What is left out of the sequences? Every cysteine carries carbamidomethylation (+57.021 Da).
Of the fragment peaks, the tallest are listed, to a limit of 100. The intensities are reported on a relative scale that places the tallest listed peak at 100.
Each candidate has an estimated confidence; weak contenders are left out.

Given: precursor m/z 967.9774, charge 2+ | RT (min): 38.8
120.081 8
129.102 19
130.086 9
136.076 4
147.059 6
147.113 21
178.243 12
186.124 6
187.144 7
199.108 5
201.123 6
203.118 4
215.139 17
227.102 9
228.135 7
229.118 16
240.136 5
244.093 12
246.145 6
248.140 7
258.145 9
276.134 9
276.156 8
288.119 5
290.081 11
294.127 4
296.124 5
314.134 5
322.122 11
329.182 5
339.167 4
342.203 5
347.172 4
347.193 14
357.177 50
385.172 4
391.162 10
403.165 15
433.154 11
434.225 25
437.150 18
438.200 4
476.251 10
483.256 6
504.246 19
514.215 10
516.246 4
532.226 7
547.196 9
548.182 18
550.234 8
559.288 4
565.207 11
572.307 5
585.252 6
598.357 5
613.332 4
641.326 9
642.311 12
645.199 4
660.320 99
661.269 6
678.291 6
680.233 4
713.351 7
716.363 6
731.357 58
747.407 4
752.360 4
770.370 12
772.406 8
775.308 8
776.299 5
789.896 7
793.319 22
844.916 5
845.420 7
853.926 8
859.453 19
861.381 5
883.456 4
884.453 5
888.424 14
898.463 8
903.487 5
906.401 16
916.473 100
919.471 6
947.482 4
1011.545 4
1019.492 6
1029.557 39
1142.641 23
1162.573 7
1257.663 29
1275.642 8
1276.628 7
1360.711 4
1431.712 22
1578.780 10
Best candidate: not identified

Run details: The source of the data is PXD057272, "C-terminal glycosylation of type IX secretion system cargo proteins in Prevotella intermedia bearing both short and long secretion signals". Biological source: Prevotella intermedia ATCC 25611 = DSM 20706. Sample conditions: strain: ATCC 25611; medium: brain-heart infusion and tryptic soy broth with hemin, vitamin K and cysteine; time: 24 h growth. The peptides come from proteins digested with trypsin. Tandem mass spectra were obtained on Orbitrap Fusion Lumos.